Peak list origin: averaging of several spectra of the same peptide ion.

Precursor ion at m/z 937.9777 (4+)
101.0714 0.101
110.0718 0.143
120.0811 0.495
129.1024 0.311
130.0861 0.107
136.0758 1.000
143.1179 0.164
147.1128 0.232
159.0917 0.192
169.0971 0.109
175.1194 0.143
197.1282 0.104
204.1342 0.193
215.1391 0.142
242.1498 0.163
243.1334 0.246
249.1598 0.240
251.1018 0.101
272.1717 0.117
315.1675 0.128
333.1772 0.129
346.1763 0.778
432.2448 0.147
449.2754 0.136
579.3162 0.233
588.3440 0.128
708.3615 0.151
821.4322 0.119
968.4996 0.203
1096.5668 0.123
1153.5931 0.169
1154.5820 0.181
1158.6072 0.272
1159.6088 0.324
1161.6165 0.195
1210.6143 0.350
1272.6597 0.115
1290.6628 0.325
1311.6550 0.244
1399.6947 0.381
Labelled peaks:
110.0718 imm(H)
120.0811 imm(F)
136.0758 imm(Y)
169.0971 b2
175.1194 y1
272.1717 y2
588.3440 y5
1154.5820 b11
1158.6072 y10
1159.6088 y10 13C
Potential peptides:
* APVYTVTHGDIDLGLLFNTN[+0.9840]GFMLEENVVSTKPR - 30%
* APVYTVTHGDIDLGLLFNTNGFMLEEN[+0.9840]VVSTKPR - 20%
* APVYTVTHGDIDLGLLFN[+0.9840]TNGFMLEENVVSTKPR - 5%
* something unlisted - 45%
The peaks do not settle the modification site.

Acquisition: Material from Escherichia coli was analysed. How were the ions fragmented? By HCD.